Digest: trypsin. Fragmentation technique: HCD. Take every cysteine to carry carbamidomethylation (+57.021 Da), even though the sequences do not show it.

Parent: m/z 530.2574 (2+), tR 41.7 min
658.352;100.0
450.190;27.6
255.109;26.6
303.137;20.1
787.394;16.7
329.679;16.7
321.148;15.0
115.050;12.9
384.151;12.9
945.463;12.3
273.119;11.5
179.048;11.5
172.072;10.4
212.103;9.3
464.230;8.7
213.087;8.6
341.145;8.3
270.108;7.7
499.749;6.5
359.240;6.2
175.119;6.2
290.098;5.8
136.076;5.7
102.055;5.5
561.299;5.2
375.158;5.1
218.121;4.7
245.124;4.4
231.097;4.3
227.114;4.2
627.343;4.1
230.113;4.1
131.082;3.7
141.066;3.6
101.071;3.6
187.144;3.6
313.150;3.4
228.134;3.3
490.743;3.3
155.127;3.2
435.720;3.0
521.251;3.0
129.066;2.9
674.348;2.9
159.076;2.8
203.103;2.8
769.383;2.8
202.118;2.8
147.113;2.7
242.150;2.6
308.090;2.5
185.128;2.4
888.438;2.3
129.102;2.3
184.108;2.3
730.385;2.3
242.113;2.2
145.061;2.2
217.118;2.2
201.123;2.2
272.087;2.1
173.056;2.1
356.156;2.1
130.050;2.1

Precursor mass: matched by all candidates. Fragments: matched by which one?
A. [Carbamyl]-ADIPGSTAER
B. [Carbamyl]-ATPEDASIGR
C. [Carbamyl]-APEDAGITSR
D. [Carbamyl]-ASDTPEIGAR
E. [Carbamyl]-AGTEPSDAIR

Choice E ([Carbamyl]-AGTEPSDAIR). Matched b and y ions per candidate: 3 for A, 4 for B, 5 for C, 3 for D and 11 for E.

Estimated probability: 0.99
Annotation: 102.055 [immonium E], 115.050 [b1], 131.082 [int. GT-CO], 141.066 [int. GT-H2O], 159.076 [int. GT], 172.072 [b2], 175.119 [y1], 185.128 [int. AI], 203.103 [int. TE-CO], 213.087 [int. TE-H2O], 231.097 [int. TE], 245.124 [a3], 255.109 [b3-H2O], 273.119 [b3], 329.679 [y6++], 359.240 [y3], 384.151 [b4-H2O], 435.720 [y8-H2O++], 464.230 [y9-H2O++], 521.251 [prec-H2O++], 561.299 [y5], 658.352 [y6], 769.383 [y7-H2O], 787.394 [y7], 888.438 [y8], 945.463 [y9]